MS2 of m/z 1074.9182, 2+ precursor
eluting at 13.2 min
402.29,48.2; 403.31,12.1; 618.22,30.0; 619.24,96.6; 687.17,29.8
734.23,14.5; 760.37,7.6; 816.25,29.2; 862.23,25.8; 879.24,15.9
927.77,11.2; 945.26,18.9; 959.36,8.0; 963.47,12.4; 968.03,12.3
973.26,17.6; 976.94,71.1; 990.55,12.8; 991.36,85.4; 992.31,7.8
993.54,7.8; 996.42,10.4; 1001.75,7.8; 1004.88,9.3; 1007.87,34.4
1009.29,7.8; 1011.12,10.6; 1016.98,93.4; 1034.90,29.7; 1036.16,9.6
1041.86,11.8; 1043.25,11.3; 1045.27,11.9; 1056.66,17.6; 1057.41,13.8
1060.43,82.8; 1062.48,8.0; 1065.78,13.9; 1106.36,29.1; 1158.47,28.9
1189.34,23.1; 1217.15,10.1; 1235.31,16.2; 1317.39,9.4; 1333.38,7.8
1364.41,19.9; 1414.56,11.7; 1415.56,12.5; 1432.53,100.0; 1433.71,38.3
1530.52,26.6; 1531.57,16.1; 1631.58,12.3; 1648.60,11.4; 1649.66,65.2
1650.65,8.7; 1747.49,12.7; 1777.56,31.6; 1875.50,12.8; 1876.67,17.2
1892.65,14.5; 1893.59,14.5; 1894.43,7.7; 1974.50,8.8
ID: [TMT6plex]-GDSES[Phospho]EEDEQDSEEVR - 0.99
Chemical formula: C77[13C]4H127N21[15N]O44P | Monoisotopic mass: 2147.8219 Da | Matched intensity: 64% | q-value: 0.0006 | Protein: Splicing factor C9orf78 (C9orf78, Q9NZ63) | Protein positions: 13-28 | Organism: Homo sapiens | Measured neutral mass: 2147.822 Da | Residues the ladder does not order: G1-D2, S3-E4, S12-E14, V15-R16
Assigned peaks: 1432.53 b11-H3PO4+, 619.24 y5+, 991.36 y8+, 1060.43 b8-H3PO4+, 1649.66 y14-H3PO4+, 402.29 b2+, 1433.71 b11-H3PO4+ isotope, 1777.56 b14-H3PO4+, 618.22 b4+, 687.17 b5-H3PO4+, 816.25 b6-H3PO4+, 1106.36 y9+, 1158.47 b8+, 1530.52 b11+, 862.23 y7+, 1189.34 b9-H3PO4+, 1364.41 y11+, 945.26 b7-H3PO4+, 973.26 y8-H2O+, 1876.67 b15-H3PO4+, 1235.31 y10+, 734.23 y6+, 1065.78 prec-H2O++, 1875.50 b14+, 1747.49 y14+, 1415.56 b10+, 1648.60 b13-H3PO4+, 1043.25 b7+, 1317.39 b10-H3PO4+, 1650.65 y14-H3PO4+ isotope, 992.31 y8+ isotope

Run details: The sample analysed here came from Homo sapiens. Sample details: strain: HEK293T; material: cells; extract: phosphopeptide enrichment (Fe-NTA); fraction: 1. Proteolysis was carried out with trypsin. Fragmentation was carried out by CID, with Orbitrap Fusion Lumos as the instrument. Fragment masses are of low resolution, good to about 0.5 m/z.